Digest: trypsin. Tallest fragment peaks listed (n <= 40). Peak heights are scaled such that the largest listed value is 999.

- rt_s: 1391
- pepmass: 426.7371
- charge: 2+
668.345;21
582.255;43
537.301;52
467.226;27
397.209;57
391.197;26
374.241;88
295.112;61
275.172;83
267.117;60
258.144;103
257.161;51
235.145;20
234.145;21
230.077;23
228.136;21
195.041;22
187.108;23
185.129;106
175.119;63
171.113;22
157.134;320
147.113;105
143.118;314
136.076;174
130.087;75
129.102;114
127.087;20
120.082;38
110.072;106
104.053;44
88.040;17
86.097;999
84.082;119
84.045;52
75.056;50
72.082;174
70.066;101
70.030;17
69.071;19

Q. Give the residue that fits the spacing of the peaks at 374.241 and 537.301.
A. Taking the difference yields 163.060, in agreement with tyrosine (Y), residue mass 163.063.

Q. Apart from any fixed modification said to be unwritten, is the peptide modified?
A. No, nothing to report.

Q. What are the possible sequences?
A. LAMYVQK
Estimated probability: 99%

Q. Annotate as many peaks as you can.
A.
Imm-L/I 86.097
a2 157.134
Imm-Y 136.076
Imm-V 72.082
Imm-K-NH3 84.082
y1-H2O 129.102
b2 185.129
y1 147.113
y2-NH3 258.144
y3 374.241
y2 275.172
y1-NH3 130.087
internal MY 295.112
internal MY-CO 267.117
Imm-Q-NH3 84.045
y4 537.301
y2-H2O 257.161
Imm-M 104.053
internal YVQ 391.197
internal VQ 228.136
y5 668.345

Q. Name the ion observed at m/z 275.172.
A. m/z 275.172, ion y2, the last 2 residues (QK), charge 1+.